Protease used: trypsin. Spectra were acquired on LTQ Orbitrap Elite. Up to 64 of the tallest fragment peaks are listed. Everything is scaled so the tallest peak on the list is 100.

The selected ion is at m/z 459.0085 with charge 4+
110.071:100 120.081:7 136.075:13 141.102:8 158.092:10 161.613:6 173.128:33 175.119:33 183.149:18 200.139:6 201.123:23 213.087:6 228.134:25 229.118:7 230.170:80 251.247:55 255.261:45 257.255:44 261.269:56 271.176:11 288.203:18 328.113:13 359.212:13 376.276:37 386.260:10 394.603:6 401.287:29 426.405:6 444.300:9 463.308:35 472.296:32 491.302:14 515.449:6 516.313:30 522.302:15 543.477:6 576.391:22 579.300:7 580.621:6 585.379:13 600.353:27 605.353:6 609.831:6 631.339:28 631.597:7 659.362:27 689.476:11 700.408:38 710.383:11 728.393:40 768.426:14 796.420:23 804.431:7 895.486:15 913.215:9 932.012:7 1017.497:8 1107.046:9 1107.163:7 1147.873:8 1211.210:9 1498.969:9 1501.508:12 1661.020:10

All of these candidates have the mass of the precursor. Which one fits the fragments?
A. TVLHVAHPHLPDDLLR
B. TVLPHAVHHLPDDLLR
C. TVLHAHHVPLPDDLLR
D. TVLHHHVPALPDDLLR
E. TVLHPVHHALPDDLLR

C, TVLHAHHVPLPDDLLR. Matched b and y ion counts: 8 for A, 8 for B, 11 for C, 8 for D and 8 for E.

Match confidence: very high, 99%
Fragment matches: 110.07 immonium H | 728.39 y6 | 175.12 y1 | 173.13 a2 | 516.31 y4 | 401.29 y3 | 631.34 y5 | 659.36 b6 | 201.12 b2 | 796.42 b7 | 288.20 y2 | 895.49 b8 | 522.30 b5 | 768.43 a7 | 328.11 int(PDD) | 271.18 y2-NH3 | 710.38 y6-H2O | 158.09 y1-NH3